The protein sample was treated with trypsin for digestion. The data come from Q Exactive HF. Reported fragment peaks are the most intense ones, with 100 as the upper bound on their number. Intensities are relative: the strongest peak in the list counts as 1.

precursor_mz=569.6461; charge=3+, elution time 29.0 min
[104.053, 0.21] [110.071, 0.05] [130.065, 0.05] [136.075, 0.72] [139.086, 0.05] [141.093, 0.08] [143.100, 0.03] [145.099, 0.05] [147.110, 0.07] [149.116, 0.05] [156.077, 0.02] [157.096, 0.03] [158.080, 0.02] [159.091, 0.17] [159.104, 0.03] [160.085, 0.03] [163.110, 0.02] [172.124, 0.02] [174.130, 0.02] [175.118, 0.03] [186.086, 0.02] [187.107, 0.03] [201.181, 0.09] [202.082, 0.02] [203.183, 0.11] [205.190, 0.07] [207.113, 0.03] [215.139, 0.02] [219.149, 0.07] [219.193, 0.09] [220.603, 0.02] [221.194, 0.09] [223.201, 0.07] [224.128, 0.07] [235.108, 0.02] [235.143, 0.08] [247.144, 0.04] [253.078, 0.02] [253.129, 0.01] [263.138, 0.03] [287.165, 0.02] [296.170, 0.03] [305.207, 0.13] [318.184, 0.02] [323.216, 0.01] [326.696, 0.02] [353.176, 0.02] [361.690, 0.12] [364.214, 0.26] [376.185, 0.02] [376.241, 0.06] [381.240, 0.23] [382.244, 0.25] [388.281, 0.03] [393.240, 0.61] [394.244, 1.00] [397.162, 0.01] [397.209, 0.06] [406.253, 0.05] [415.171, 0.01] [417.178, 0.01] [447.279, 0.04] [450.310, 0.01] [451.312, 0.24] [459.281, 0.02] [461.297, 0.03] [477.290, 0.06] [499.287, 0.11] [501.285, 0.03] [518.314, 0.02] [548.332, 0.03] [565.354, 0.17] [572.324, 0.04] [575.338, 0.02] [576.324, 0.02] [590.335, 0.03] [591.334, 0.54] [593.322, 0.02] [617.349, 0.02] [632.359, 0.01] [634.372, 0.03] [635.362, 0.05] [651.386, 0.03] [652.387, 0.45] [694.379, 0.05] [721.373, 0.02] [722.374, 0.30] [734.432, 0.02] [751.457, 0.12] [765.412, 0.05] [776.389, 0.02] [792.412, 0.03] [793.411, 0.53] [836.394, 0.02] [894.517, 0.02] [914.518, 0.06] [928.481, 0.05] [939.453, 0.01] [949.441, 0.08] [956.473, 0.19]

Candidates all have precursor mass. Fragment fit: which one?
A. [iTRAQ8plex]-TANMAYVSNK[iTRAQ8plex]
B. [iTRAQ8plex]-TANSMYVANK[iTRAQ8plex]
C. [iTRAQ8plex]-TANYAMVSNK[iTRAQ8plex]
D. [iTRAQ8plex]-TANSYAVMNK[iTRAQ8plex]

A ([iTRAQ8plex]-TANMAYVSNK[iTRAQ8plex]). The b and y ion matches total 12 for A, 5 for B, 10 for C and 5 for D.

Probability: 99%
Fragment assignments: 104.053 [immonium M] | 136.075 [immonium Y] | 186.086 [int. AN] | 187.107 [int. VS] | 202.082 [int. SN] | 235.143 [int. YV-CO] | 263.138 [int. YV] | 318.184 [y3-NH3++] | 326.696 [y3++] | 406.253 [b1] | 451.312 [y1] | 459.281 [b2-H2O] | 477.290 [b2] | 548.332 [y2-NH3] | 565.354 [y2] | 591.334 [b3] | 634.372 [y3-H2O] | 635.362 [y3-NH3] | 652.387 [y3] | 694.379 [a4] | 722.374 [b4] | 734.432 [y4-NH3] | 751.457 [y4] | 765.412 [a5] | 776.389 [b5-NH3] | 793.411 [b5] | 914.518 [y5] | 928.481 [a6] | 939.453 [b6-NH3] | 956.473 [b6]